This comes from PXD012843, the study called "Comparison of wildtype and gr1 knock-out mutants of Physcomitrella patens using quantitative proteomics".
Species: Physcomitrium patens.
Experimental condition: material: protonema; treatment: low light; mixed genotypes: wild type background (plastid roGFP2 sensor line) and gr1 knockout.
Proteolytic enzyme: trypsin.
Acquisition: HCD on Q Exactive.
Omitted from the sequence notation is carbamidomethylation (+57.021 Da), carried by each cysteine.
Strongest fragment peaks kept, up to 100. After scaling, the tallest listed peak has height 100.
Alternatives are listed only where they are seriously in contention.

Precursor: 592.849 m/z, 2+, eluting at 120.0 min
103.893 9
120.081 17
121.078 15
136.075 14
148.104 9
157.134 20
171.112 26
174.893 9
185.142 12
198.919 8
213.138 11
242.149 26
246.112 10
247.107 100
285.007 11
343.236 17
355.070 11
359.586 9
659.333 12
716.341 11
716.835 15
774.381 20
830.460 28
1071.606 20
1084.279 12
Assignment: IGAISTEGLPVK
Estimated confidence: 90%
PTMs: none
Explained intensity: 26%
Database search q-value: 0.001
Protein match: Inositol-1-monophosphatase (LOC112273961, A0A2K1ISF9)
Organism: Physcomitrium patens
Precursor neutral mass: 1183.683 Da
Assignments: b2 at 171.112 | b3 at 242.149 | y3 at 343.236 | y8 at 830.460 | y11 at 1071.606